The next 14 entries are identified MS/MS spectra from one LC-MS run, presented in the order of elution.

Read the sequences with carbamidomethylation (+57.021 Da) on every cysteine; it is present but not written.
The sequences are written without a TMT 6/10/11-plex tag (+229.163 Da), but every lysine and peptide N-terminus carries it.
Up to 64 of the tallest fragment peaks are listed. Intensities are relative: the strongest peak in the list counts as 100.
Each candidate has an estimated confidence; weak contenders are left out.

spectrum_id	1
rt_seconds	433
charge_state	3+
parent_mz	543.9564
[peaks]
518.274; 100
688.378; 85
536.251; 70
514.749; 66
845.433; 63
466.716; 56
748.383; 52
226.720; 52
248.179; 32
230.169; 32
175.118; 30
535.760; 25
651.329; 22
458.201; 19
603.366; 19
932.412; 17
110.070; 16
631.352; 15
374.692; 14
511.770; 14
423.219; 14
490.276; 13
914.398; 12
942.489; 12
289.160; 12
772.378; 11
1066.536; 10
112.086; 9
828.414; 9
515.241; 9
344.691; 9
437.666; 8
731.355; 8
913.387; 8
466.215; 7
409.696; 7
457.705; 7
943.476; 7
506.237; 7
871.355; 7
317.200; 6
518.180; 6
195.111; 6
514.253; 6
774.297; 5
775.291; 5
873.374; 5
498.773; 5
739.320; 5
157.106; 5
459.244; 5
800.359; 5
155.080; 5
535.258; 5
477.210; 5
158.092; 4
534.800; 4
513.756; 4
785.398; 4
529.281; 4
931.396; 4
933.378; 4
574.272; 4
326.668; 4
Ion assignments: 110.070 immonium H; 112.086 immonium R-NH3; 155.080 int. GP; 157.106 y1-H2O; 158.092 y1-NH3; 175.118 y1; 195.111 int. PP; 230.169 tag ion; 317.200 b1; 374.692 y6²⁺; 423.219 y7²⁺; 490.276 a3; 518.274 b3; 574.272 int. PPNQH; 603.366 a4; 631.352 b4; 651.329 y5; 688.378 b5; 731.355 y6-NH3; 748.383 y6; 828.414 y7-NH3; 845.433 y7; 942.489 y8
Sequence: SSNIGPPPPNQHR
Conf.: very strong
Could also be: n/a
Precursor mass error: -6.9 ppm
Explained intensity: 49%

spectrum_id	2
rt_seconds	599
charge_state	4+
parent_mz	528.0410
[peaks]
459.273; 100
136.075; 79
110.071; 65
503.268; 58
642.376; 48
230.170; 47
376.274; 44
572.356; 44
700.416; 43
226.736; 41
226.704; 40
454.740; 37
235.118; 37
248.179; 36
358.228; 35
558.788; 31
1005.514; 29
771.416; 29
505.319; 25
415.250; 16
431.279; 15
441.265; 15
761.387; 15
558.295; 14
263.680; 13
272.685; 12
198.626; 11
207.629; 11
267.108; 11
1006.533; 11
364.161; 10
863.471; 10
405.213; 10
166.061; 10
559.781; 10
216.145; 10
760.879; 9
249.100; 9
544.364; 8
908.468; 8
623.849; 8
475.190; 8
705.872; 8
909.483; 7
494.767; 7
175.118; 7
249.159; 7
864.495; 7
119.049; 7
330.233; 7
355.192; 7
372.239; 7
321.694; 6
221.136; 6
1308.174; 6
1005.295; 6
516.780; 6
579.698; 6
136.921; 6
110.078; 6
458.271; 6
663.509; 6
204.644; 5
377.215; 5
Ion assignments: 110.071 immonium H; 136.075 immonium Y; 230.170 tag ion; 235.118 int. PH; 249.100 int. HE-H2O; 267.108 int. HE; 321.694 y3²⁺; 330.233 a1; 358.228 b1; 364.161 int. PHE; 376.274 y1; 405.213 int. IQY; 431.279 a2; 441.265 b2-H2O; 454.740 y5²⁺; 459.273 b2; 503.268 y6²⁺; 505.319 y2; 544.364 a3; 558.295 y7-H2O²⁺; 558.788 y7-NH3²⁺; 572.356 b3; 623.849 y8²⁺; 642.376 y3; 700.416 b4; 760.879 y10-NH3²⁺; 761.387 y10-NH3²⁺ isotope; 771.416 y4; 863.471 b5; 908.468 y5; 909.483 y5 isotope; 1005.514 y6; 1006.533 y6 isotope
Sequence: QTIQYIQPHEHEK
Conf.: very strong
Could also be: n/a
Precursor mass error: -3.4 ppm
Explained intensity: 73%

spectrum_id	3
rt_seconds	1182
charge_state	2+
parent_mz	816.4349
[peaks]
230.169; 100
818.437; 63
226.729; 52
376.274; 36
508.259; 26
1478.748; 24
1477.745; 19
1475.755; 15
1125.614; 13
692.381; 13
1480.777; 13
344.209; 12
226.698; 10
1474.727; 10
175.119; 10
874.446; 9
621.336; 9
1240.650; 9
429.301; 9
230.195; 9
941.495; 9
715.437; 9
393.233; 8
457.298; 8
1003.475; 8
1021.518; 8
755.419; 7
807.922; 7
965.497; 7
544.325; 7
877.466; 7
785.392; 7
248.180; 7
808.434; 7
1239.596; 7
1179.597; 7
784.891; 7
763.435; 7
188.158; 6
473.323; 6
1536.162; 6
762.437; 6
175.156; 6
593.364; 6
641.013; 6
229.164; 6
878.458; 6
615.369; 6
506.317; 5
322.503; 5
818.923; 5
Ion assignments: 230.169 tag ion; 376.274 y1; 393.233 b1; 508.259 b2; 593.364 a3; 621.336 b3; 692.381 b4; 755.419 y4; 763.435 b5; 807.922 parent-NH3²⁺; 808.434 parent-NH3²⁺ isotope; 877.466 b6; 878.458 b6 isotope; 1239.596 y9
Sequence: YDLAANSYEK
Conf.: very strong
Could also be: n/a
Precursor mass error: -3.4 ppm
Explained intensity: 37%

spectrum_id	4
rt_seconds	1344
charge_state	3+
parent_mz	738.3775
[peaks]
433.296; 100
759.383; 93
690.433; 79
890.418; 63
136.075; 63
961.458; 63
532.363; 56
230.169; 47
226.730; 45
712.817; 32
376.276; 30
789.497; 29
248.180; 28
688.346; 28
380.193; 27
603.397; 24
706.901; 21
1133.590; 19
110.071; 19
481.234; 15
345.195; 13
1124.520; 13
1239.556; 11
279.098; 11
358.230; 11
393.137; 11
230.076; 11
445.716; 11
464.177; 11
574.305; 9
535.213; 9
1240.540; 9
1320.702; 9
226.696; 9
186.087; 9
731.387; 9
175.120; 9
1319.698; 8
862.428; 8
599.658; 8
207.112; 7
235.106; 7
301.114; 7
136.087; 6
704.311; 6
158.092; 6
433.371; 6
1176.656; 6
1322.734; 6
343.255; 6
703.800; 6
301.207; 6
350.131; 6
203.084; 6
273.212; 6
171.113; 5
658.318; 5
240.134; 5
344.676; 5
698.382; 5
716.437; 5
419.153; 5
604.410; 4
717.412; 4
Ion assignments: 136.075 immonium Y; 158.092 int. NA-CO; 171.113 int. AV; 186.087 int. NA; 203.084 int. AM; 207.112 int. AY-CO; 230.076 int. DN; 230.169 tag ion; 235.106 int. AY; 279.098 int. YD; 301.114 int. DNA; 350.131 int. AYD; 358.230 b1; 376.276 y1; 393.137 int. YDN; 433.296 y2; 464.177 int. AYDN; 532.363 y3; 574.305 b3; 603.397 y4; 604.410 y4 isotope; 688.346 b4; 690.433 y5; 731.387 a5; 759.383 b5; 789.497 y6; 862.428 a6; 890.418 b6; 961.458 b7; 1124.520 b8; 1239.556 b9; 1240.540 b9 isotope
Sequence: QSENAMAYDNAVSAVGK
Conf.: very strong
Could also be: n/a
Precursor mass error: -4.2 ppm
Explained intensity: 70%

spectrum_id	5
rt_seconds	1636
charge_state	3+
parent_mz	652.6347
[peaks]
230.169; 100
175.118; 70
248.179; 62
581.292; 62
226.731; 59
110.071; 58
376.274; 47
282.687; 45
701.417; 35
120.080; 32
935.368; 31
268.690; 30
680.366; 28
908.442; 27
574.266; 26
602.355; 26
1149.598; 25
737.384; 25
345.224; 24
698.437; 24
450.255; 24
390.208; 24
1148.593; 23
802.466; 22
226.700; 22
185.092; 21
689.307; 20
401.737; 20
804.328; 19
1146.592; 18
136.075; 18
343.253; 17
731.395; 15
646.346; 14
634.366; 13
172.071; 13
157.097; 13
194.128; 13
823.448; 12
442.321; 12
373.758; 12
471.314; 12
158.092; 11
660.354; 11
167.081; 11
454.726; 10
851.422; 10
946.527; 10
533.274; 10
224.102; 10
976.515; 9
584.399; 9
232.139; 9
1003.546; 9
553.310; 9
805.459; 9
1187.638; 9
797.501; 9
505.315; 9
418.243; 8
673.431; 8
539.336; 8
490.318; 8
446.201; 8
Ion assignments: 110.071 immonium H; 120.080 immonium F; 136.075 immonium Y; 158.092 y1-NH3; 175.118 y1; 230.169 tag ion; 450.255 b2; 553.310 a3; 574.266 y4; 581.292 b3; 680.366 b4; 689.307 y5; 737.384 b5; 804.328 y6; 851.422 b6; 908.442 b7; 935.368 y7; 1003.546 b8-H2O
Sequence: GYMVGNGLMDDFHDR
Conf.: very strong
Could also be: n/a
Precursor mass error: -2.3 ppm
Explained intensity: 41%

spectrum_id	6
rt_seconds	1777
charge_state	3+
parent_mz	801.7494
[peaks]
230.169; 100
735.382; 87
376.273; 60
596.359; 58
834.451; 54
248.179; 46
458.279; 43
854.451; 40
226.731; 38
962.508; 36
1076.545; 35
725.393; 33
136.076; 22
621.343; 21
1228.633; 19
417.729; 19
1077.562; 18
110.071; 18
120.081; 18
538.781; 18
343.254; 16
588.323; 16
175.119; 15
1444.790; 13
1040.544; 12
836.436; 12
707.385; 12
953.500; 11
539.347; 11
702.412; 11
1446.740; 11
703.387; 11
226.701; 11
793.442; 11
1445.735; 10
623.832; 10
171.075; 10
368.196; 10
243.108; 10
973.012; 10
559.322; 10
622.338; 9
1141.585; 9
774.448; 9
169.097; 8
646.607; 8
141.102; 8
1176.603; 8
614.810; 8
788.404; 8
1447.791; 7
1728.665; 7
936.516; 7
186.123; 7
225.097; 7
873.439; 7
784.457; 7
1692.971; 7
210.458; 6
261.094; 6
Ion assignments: 136.076 immonium Y; 230.169 tag ion; 243.108 int. QN; 343.254 b1; 376.273 y1; 458.279 b2; 539.347 y2; 596.359 y3; 614.810 y9²⁺; 621.343 b3; 622.338 b3 isotope; 707.385 y4-H2O; 725.393 y4; 735.382 b4; 834.451 b5; 836.436 y5-H2O; 854.451 y5; 953.500 y6; 962.508 b6; 1040.544 y7; 1076.545 b7; 1077.562 b7 isotope; 1141.585 y8; 1228.633 y9
Sequence: IDYNVQNVSTSVEEGYK
Conf.: very strong
Could also be: n/a
Precursor mass error: -4.5 ppm
Explained intensity: 63%

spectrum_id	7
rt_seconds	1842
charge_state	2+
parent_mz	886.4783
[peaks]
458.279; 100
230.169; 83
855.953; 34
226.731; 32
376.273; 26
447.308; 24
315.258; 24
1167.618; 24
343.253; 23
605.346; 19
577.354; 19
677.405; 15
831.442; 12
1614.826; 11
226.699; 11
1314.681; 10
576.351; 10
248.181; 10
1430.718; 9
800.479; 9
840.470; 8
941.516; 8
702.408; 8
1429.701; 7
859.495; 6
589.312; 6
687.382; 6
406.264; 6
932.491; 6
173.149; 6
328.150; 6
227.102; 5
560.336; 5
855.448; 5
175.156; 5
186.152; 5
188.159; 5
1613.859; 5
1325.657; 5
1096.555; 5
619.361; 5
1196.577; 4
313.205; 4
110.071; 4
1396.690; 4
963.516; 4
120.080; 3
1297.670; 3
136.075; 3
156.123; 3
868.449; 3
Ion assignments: 120.080 immonium F; 136.075 immonium Y; 227.102 int. PE; 230.169 tag ion; 315.258 a1; 328.150 int. PET; 343.253 b1; 376.273 y1; 447.308 y2; 458.279 b2; 576.351 y3; 577.354 a3; 605.346 b3; 677.405 y4; 702.408 b4; 831.442 b5; 840.470 y5; 932.491 b6; 941.516 y6; 1167.618 y8; 1196.577 b8; 1297.670 y9-NH3; 1314.681 y9; 1325.657 b9; 1396.690 b10; 1429.701 y10; 1430.718 y10 isotope
Sequence: IDFPETYTEAK
Conf.: very strong
Could also be: n/a
Precursor mass error: -1.4 ppm
Explained intensity: 71%

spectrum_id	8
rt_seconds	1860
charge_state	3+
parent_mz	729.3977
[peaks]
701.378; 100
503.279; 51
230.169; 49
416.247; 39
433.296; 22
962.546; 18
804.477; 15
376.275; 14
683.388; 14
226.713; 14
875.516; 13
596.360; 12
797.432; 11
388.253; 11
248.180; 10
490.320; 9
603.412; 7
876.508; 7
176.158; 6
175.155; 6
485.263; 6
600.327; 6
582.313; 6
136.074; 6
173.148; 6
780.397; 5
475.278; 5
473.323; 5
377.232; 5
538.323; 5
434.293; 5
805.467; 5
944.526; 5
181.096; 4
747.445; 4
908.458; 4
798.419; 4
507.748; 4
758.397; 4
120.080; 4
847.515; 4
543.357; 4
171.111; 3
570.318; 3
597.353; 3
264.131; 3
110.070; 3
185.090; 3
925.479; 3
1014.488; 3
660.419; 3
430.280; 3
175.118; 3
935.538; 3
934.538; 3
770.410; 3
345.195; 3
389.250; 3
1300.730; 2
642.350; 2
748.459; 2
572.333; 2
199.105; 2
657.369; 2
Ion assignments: 120.080 immonium F; 136.074 immonium Y; 230.169 tag ion; 376.275 y1; 377.232 b1; 433.296 y2; 434.293 y2 isotope; 490.320 b2; 596.360 y3; 597.353 y3 isotope; 603.412 b3; 660.419 b4; 683.388 y4; 780.397 y5-NH3; 797.432 y5; 804.477 b6; 805.467 b6 isotope; 847.515 a7; 875.516 b7; 876.508 b7 isotope; 908.458 y6-NH3; 925.479 y6; 944.526 b8-H2O; 962.546 b8
Sequence: FLLGSGASPTTQNSYGK
Conf.: very strong
Could also be: n/a
Precursor mass error: -3.3 ppm
Explained intensity: 41%

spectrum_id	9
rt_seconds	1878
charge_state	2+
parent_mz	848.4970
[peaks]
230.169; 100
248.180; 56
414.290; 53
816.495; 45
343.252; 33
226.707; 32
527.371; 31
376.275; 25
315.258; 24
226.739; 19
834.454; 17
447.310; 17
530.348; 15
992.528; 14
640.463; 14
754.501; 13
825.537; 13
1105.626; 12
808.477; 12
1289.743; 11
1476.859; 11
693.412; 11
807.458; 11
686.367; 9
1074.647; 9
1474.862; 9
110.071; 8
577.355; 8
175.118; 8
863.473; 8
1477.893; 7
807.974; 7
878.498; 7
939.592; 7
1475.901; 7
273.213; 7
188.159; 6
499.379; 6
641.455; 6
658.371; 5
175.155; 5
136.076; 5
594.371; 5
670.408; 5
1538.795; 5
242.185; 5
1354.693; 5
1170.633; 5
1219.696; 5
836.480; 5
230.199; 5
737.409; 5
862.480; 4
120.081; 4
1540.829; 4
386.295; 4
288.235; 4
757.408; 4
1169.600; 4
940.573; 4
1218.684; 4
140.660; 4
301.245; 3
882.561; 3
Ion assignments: 136.076 immonium Y; 230.169 tag ion; 315.258 a1; 343.252 b1; 376.275 y1; 386.295 a2; 414.290 b2; 447.310 y2; 499.379 a3; 527.371 b3; 530.348 y3-CH4SO; 640.463 b4; 693.412 y4-CH4SO; 754.501 b5; 757.408 y4; 807.458 y5-CH4SO; 816.495 parent-CH4SO²⁺; 825.537 b6; 878.498 y6-CH4SO; 939.592 b7; 992.528 y7-CH4SO; 1105.626 y8-CH4SO; 1169.600 y8; 1218.684 y9-CH4SO; 1219.696 y9-CH4SO isotope; 1289.743 y10-CH4SO
Sequence: IAILNANYM[+15.9949]AK
Conf.: very strong
Could also be: n/a
Precursor mass error: -0.0 ppm
Explained intensity: 59%

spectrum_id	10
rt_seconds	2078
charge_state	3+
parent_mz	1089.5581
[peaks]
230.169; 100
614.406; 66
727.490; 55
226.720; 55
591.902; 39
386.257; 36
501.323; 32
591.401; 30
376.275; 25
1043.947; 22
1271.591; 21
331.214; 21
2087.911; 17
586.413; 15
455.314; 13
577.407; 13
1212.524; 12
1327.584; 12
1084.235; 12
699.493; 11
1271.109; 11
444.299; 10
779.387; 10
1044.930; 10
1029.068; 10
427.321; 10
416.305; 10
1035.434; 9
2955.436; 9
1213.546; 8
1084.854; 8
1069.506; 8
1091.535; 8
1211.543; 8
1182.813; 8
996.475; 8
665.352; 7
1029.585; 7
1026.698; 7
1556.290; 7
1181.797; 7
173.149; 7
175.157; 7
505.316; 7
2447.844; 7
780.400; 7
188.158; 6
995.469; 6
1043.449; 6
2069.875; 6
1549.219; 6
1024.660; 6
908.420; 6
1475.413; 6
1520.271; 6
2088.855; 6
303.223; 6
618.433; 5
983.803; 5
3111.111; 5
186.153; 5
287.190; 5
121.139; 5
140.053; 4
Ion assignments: 230.169 tag ion; 303.223 a1; 331.214 b1; 376.275 y1; 416.305 a2; 444.299 b2; 501.323 b3; 505.316 y2; 586.413 a4; 591.401 b7²⁺; 591.902 b7²⁺ isotope; 614.406 b4; 665.352 y3; 699.493 a5; 727.490 b5; 779.387 y4; 780.400 y4 isotope; 908.420 y5; 995.469 y6; 996.475 y6 isotope; 1043.449 y16²⁺; 1181.797 b7; 1182.813 b7 isotope; 1211.543 y8; 1213.546 y17-NH3²⁺
Sequence: TLGLIPKPPSFSEDDSESENCEK
Conf.: very strong
Could also be: n/a
Precursor mass error: -3.3 ppm
Explained intensity: 55%

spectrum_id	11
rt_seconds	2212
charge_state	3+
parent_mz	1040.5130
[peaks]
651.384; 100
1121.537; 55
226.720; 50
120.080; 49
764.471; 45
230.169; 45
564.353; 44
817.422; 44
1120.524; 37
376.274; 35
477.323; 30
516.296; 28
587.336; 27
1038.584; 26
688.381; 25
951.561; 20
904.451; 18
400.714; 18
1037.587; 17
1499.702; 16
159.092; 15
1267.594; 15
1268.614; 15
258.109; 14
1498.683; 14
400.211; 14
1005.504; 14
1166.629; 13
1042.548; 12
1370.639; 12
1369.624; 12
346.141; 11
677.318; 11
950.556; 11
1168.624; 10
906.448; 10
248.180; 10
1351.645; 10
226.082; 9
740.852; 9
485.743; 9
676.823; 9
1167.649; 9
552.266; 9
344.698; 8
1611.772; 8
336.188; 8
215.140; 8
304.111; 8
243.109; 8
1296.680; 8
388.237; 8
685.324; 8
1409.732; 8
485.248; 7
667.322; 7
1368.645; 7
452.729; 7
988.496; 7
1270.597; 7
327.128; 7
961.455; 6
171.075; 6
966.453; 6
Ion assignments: 120.080 immonium F; 159.092 immonium W; 215.140 int. LT; 230.169 tag ion; 243.109 int. NQ; 258.109 int. QE; 304.111 int. STD; 376.274 y1; 388.237 b2; 477.323 y2; 516.296 b3; 564.353 y3; 587.336 b4; 651.384 y4; 688.381 b5; 764.471 y5; 817.422 b6; 904.451 b7; 950.556 y6; 1005.504 b8; 1037.587 y7; 1120.524 b9; 1166.629 y8; 1167.649 y8 isotope; 1267.594 b10; 1268.614 b10 isotope; 1368.645 b11
Sequence: SAQATESTDFTELTNQESWLSSTK
Conf.: very strong
Could also be: n/a
Precursor mass error: -5.7 ppm
Explained intensity: 60%

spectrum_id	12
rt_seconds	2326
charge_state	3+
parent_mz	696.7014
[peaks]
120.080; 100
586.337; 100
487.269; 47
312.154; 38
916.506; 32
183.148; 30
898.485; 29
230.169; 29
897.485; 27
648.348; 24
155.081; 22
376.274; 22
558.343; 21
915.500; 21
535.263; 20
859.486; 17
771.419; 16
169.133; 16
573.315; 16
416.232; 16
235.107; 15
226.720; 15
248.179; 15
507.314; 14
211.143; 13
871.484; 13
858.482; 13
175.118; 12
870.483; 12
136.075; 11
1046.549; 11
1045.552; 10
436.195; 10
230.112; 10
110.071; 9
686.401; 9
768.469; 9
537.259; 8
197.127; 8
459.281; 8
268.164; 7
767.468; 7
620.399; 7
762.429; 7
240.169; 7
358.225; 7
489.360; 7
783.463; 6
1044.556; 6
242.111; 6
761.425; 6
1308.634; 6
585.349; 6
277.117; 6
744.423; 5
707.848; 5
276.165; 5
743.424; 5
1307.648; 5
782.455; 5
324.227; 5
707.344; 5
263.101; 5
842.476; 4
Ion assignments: 120.080 immonium F; 155.081 int. GP; 169.133 int. VP-CO; 175.118 y1; 183.148 int. PI-CO; 197.127 int. VP; 211.143 int. PI; 230.169 tag ion; 235.107 int. DF-CO; 263.101 int. DF; 268.164 int. AVP; 276.165 y2; 277.117 int. FE; 312.154 int. PVD; 324.227 int. PIL; 416.232 b2; 436.195 y3; 487.269 b3; 535.263 y4; 558.343 a4; 586.337 b4; 648.348 y5; 743.424 y6-H2O; 761.425 y6; 782.455 b6; 858.482 y7; 897.485 b7; 898.485 y8-NH3; 915.500 y8; 1044.556 b8
Sequence: GEAVPVDFEGPILVCTR
Conf.: very strong
Could also be: n/a
Precursor mass error: -4.8 ppm
Explained intensity: 66%

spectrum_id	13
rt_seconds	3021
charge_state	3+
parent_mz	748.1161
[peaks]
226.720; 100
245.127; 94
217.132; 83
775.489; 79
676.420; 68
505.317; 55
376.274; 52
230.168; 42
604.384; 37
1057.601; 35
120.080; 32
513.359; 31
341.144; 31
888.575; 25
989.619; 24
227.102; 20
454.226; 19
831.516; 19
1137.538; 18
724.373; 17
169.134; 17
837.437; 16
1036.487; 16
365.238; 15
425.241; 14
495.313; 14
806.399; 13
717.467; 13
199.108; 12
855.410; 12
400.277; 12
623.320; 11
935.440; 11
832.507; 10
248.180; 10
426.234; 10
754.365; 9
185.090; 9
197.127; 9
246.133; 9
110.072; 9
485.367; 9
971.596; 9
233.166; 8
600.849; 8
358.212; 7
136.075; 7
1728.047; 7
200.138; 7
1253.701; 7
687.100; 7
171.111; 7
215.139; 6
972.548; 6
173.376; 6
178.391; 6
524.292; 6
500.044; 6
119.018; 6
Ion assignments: 136.075 immonium Y; 230.168 tag ion; 341.144 int. PEN; 376.274 y1; 400.277 b2; 454.226 int. PENL; 485.367 a3; 505.317 y2; 513.359 b3; 604.384 y3; 676.420 b4; 717.467 y4; 775.489 b5; 831.516 y5; 832.507 y5 isotope; 888.575 b6; 989.619 b7; 1057.601 y7
Sequence: GILYVITPVPENLVEK
Conf.: very strong
Could also be: n/a
Precursor mass error: -5.6 ppm
Explained intensity: 45%

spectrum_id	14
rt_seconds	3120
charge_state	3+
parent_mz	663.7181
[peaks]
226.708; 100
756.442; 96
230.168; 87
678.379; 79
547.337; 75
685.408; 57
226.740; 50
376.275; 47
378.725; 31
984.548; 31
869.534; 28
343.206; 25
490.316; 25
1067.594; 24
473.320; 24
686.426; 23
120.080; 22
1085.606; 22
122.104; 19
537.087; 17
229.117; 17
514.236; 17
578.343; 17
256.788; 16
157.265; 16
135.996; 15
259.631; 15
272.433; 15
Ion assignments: 229.117 int. LD; 230.168 tag ion; 376.275 y1; 490.316 y2; 547.337 y3; 678.379 y4; 685.408 b4; 756.442 b5; 869.534 b6; 984.548 b7; 1067.594 b8-H2O; 1085.606 b8
Sequence: VVQEALDTLIMGNK
Conf.: very strong
Could also be: n/a
Precursor mass error: -2.9 ppm
Explained intensity: 58%

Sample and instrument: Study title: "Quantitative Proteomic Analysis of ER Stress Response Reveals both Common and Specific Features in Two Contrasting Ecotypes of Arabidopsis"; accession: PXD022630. In terms of species, the sample is from Arabidopsis thaliana. Sample conditions: material: whole seedlings. For digestion, trypsin was used. Fragmentation by HCD; spectra measured on Q Exactive.